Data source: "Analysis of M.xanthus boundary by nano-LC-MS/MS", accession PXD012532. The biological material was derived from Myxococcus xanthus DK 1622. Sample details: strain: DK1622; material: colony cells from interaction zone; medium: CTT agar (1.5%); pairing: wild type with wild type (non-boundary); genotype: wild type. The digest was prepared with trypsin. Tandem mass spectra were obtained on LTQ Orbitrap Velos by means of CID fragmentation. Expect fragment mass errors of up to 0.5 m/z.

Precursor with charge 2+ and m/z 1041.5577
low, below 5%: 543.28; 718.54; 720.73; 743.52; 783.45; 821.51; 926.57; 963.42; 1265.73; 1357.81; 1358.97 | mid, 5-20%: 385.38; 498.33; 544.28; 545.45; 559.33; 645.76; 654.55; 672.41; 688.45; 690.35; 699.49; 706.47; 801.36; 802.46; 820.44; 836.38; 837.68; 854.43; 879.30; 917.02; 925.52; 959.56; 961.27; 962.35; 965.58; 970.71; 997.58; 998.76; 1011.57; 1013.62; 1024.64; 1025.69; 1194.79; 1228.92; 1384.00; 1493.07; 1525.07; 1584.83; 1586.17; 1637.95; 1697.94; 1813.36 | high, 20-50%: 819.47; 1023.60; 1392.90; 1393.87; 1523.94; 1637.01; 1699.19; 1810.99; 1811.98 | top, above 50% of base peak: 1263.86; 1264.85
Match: TC(+57.02)AILMEPIQAEAGVLIPR (prob. 50%) or TC(+57.02)ALLMEPIQAEAGVLIPR (prob. 50%)
The sequence fits with Ile and with Leu.
Observed mass: 2081.101 Da
Fragment annotation (best match): 1263.86 (y12) | 1264.85 (y12+i) | 1392.90 (y13) | 1811.98 (b17+i) | 1523.94 (y14) | 1810.99 (b17) | 1393.87 (y13+i) | 1637.01 (y15) | 819.47 (b7) | 1637.95 (y15+i) | 925.52 (y9) | 559.33 (b5) | 654.55 (y6) | 498.33 (y4) | 801.36 (b7-H2O) | 690.35 (b6) | 1525.07 (y14+i) | 1584.83 (b15) | 1697.94 (b16) | 820.44 (b7+i) | 672.41 (b6-H2O) | 385.38 (y3) | 1011.57 (b9-H2O) | 1357.81 (b12) | 926.57 (y9+i) | 1358.97 (b12+i)